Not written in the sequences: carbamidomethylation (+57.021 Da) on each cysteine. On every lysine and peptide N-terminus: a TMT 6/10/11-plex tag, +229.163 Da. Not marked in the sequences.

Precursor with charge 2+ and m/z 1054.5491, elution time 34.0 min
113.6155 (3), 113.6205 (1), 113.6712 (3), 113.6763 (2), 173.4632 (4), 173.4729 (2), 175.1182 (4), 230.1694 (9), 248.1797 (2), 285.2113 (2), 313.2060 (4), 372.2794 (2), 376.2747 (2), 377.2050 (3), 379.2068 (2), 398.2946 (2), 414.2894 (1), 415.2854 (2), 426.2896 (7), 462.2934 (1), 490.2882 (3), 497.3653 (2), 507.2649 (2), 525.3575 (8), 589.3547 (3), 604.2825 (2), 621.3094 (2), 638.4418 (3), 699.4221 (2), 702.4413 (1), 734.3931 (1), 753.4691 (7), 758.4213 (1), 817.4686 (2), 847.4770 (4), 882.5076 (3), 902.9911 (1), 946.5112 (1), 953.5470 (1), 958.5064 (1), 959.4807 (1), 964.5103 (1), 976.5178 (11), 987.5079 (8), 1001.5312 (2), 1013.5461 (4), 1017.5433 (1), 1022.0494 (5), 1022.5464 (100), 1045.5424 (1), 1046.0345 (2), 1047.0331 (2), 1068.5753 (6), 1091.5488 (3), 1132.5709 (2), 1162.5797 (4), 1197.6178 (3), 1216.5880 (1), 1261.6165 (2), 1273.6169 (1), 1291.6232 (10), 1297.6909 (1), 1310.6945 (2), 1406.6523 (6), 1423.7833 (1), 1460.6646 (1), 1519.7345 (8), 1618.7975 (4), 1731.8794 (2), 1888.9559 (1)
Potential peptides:
1) M(+15.99)LVLDEADELLNQGFR [99%]
Formula: C89[13C]4H151N22[15N]O30S
Precursor mass error: +0.7 ppm
Intensity explained: 79%
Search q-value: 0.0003
Organism: Chaetomium thermophilum
Measured neutral mass: 2107.084 Da
Residues whose order the peaks leave open: G14-F15
Fragment ions: {"y1": 175.1182, "cleaved tag": 230.1694, "b1": 377.2050, "y3": 379.2068, "b2-CH4SO": 426.2896, "a2": 462.2934, "b2": 490.2882, "y4": 507.2649, "b3-CH4SO": 525.3575, "b3": 589.3547, "y5-NH3": 604.2825, "y5": 621.3094, "b4-CH4SO": 638.4418, "b4": 702.4413, "y6": 734.3931, "b5-CH4SO": 753.4691, "b5": 817.4686, "y7": 847.4770, "b6-CH4SO": 882.5076, "b6": 946.5112, "b7-CH4SO": 953.5470, "y8-H2O": 958.5064, "y8": 976.5178, "b7": 1017.5433, "parent-CH4SO²⁺": 1022.5464, "parent-H2O²⁺": 1045.5424, "parent-NH3²⁺": 1046.0345, "b8-CH4SO": 1068.5753, "y9": 1091.5488, "b8": 1132.5709, "y10": 1162.5797, "b9-CH4SO": 1197.6178, "b9": 1261.6165, "y11-H2O": 1273.6169, "y11": 1291.6232, "b10-CH4SO": 1310.6945, "y12": 1406.6523, "b11-CH4SO": 1423.7833, "y13": 1519.7345, "y14": 1618.7975, "y15": 1731.8794}

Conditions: The sample material stems from Thermochaetoides thermophila. The study asks how the thermophilic fungus Chaetomium thermophilum adapts to high temperature. Mycelia grown for 3 days at the minimum, optimum and maximum growth temperatures (30, 50 and 55 °C) were compared by TMT-labelled quantitative proteomics and HILIC-enriched N-glycoproteomics. Digested with trypsin. Acquired on Q Exactive Plus with HCD.